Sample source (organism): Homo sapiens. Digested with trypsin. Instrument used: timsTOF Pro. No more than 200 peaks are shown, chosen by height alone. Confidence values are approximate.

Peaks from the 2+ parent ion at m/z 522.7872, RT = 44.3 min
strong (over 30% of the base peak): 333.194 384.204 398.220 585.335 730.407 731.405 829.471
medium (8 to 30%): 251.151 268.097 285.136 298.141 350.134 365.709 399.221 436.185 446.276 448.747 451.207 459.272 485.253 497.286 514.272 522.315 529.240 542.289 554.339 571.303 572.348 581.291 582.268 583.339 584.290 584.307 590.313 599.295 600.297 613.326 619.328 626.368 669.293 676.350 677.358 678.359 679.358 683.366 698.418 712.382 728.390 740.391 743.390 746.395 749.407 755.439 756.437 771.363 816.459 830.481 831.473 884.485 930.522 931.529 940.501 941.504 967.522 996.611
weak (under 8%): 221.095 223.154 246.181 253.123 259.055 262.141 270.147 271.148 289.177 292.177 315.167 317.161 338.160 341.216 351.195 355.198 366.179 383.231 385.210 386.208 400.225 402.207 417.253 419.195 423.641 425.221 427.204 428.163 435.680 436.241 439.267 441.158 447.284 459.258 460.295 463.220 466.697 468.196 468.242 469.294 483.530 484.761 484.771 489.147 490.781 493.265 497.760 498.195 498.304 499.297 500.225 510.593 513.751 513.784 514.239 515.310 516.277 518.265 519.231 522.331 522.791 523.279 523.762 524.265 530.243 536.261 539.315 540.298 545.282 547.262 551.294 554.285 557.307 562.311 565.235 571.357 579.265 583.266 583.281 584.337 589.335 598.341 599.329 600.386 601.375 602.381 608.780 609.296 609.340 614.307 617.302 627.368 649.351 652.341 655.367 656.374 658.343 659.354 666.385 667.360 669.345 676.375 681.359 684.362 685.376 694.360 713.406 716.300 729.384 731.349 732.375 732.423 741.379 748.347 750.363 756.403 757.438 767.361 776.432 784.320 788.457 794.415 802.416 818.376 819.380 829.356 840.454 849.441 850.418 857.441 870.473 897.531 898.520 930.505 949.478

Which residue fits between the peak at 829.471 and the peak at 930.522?
A residue mass of 101.048, that of threonine (T), matches the observed gap of 101.051.

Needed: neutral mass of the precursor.
1043.560 Da, the result of (m/z minus 1.00728) times 2.

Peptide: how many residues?
Residue count: 8.

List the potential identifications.
NTVFHIWK
Estimated confidence: confident, 99%
Alternatives: n/a

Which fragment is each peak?
292.18 = y4++ | 298.14 = b3-NH3 | 315.17 = b3 | 333.19 = y2 | 365.71 = y5++ | 384.20 = internal-VFH | 385.21 = internal-VFH isotope | 398.22 = internal-FHI | 399.22 = internal-FHI isotope | 400.23 = internal-FHI 2nd isotope | 446.28 = y3 | 485.25 = internal-TVFH | 497.29 = internal-VFHI | 513.78 = precursor-H2O++ | 514.27 = precursor-NH3++ | 522.79 = precursor++ | 571.30 = a5 | 581.29 = b5-H2O | 582.27 = b5-NH3 | 583.27 = b5-NH3 isotope | 583.34 = y4 | 584.34 = y4 isotope | 599.30 = b5 | 600.30 = b5 isotope | 694.36 = b6-H2O | 712.38 = b6 | 730.41 = y5 | 731.41 = y5 isotope | 829.47 = y6 | 830.48 = y6 isotope | 930.52 = y7 | 931.53 = y7 isotope

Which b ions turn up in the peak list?
b3, b5 and b6.

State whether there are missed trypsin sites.
The peptide contains none.

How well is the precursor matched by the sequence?
The error is +4.4 ppm relative to the theoretical m/z of 522.7849.